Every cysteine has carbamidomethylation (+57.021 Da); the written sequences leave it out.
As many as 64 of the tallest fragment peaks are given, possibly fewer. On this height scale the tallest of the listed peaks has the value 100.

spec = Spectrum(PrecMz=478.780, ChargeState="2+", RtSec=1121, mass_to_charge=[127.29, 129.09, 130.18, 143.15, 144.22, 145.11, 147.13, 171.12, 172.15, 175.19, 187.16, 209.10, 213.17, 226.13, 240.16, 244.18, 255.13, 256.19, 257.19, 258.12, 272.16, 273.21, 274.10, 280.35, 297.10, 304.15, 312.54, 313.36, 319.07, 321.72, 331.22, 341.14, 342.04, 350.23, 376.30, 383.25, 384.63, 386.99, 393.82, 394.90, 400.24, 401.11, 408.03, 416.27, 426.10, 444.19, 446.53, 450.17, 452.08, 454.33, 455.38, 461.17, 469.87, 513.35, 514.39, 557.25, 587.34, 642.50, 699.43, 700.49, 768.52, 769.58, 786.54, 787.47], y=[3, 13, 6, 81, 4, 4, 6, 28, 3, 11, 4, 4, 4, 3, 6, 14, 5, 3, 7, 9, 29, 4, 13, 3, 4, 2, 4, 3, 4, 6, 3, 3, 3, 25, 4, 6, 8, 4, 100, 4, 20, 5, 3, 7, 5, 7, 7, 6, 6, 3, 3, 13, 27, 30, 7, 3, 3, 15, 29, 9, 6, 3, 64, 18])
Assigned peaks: 393.82 is y7++; 143.15 is a2; 786.54 is y7; 513.35 is y4; 699.43 is y6; 272.16 is y2; 171.12 is b2; 469.87 is prec-H2O++; 350.23 is y6++; 400.24 is y3; 787.47 is y7 iso1; 642.50 is y5; 175.19 is y1; 258.12 is b3; 700.49 is y6 iso1; 514.39 is y4 iso1; 444.19 is b5; 383.25 is y3-NH3; 768.52 is y7-H2O; 240.16 is b3-H2O; 401.11 is y3 iso1; 426.10 is b5-H2O; 255.13 is y2-NH3; 297.10 is b4-H2O; 557.25 is b6; 769.58 is y7-H2O iso1
Putative IDs:
1) GLSGELKPR	very strong, 99%
Mods: none | Intensity explained: 74% | Bonds covered: 7 of 8 | Observed mass: 955.545 Da

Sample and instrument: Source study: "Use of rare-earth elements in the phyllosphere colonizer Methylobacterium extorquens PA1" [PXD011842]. The sample is from Methylorubrum extorquens PA1. Experimental condition: strain: PA1; material: bacterial cells. The proteins had been digested by trypsin. Fragmentation: HCD; instrument: Orbitrap Fusion. Fragment tolerance: 0.5 m/z.